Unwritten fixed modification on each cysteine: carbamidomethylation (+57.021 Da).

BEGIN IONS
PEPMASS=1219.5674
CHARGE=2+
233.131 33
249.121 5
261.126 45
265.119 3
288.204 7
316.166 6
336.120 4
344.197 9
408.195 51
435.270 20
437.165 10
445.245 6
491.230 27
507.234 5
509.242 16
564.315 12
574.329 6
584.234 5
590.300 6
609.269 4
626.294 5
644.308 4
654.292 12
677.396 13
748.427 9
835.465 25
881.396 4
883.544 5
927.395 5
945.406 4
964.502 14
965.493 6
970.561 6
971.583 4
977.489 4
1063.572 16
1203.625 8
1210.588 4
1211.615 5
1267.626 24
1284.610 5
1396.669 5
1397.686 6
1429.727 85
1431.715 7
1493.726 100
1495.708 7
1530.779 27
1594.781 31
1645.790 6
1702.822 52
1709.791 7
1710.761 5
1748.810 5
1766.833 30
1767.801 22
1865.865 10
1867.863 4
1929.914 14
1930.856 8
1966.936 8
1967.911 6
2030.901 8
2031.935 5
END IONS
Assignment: M[+15.9949]LFTYGDTPEGM[+15.9949]VESALEFIR (near certain, 99%)
Modified residues: oxidation on M1 and oxidation on M12; Theoretical neutral mass: 2437.1182 Da; Precursor neutral mass: 2437.120 Da; Order taken from the database: M1-L2, G11-M12, I20-R21
Assignments:
233.131  a2
249.121  int FT
261.126  b2
265.119  int TY
288.204  y2
336.120  int YGD
344.197  b3-CH4SO
408.195  b3
435.270  y3
437.165  int TYGD
445.245  b4-CH4SO
491.230  b4-H2O
509.242  b4
564.315  y4
654.292  b5-H2O
677.396  y5
748.427  y6
835.465  y7
881.396  b8-CH4SO
927.395  b8-H2O
945.406  b8
964.502  y8
1063.572  y9
1267.626  y11
1396.669  y12
1429.727  y13-CH4SO
1493.726  y13
1530.779  y14-CH4SO
1594.781  y14
1702.822  y16-CH4SO
1709.791  y15
1748.810  y16-H2O
1766.833  y16
1929.914  y17
1966.936  y18-CH4SO
2030.901  y18

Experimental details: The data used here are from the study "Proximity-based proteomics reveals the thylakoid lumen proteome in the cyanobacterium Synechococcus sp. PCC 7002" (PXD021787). The study's record names Synechococcus sp. and Picosynechococcus sp. PCC 7002. Recorded for this sample: strain: PCC 7002; material: cells; medium: A+ medium, 37 °C, continuous light; treatment: biotin-phenol 2.5 mM 30 min then H2O2 10 mM 1 min (APEX2 labelling); extract: streptavidin enrichment of biotinylated proteins, on-bead trypsin digest. Digestion protease: trypsin. MS instrument: Q Exactive HF-X. The software merged each recognised isotope cluster into one peak at charge 1.